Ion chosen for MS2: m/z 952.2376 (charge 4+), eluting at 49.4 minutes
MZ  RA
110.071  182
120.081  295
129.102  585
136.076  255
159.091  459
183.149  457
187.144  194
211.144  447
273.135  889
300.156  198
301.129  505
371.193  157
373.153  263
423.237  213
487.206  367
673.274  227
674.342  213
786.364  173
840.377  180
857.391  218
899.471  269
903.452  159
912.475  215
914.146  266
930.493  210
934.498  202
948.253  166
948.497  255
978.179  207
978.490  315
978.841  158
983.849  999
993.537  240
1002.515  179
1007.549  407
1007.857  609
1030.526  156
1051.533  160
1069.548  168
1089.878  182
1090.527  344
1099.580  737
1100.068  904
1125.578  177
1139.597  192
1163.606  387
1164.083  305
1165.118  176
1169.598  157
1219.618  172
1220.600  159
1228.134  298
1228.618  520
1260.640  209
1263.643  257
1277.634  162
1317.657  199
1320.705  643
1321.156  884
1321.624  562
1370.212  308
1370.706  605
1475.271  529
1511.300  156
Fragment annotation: 423.237 (y3), 1090.527 (y9), 674.342 (y11^2+), 993.537 (y17^2+), 1099.580 (y19^2+), 1163.606 (y20^2+), 1228.134 (y21^2+), 1263.643 (y22^2+), 1370.212 (y24^2+), 1475.271 (y26^2+), 983.849 (y26^3+), 301.129 (b2), 487.206 (b3), 673.274 (b5), 786.364 (b6), 857.391 (b7), 1219.618 (y21-17^2+), 840.377 (b7-17), 273.135 (a2), 300.156 (int DAL), 371.193 (int DALA), 373.153 (int WDA), 120.081 (F immonium), 159.091 (W immonium), 1370.706 (y24^2+ 13C)
Proposed peptide: NWWDALAPIVNAEQPDLIARNAKEPNMLPDTFR
Probability: 90%
Modifications: none | Formula: C171H261N47O50S | Precursor mass error: +4.4 ppm | Intensity explained: 44% | Bonds covered: 14 of 32 | Taxon: Akkermansia muciniphila | Measured neutral mass: 3804.921 Da

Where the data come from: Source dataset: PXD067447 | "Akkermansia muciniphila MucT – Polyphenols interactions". Sample origin: Akkermansia muciniphila ATCC BAA-835. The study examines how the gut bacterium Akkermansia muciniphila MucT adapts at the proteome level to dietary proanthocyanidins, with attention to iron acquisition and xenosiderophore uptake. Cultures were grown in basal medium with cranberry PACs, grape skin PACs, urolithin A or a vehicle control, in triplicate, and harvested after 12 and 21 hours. Sample details: strain: MucT (ATCC BAA-835); material: cells; medium: basal medium; treatment: vehicle control; time: 21 h. enzyme=trypsin. Spectra were acquired by HCD fragmentation; the instrument was Orbitrap Exploris 480.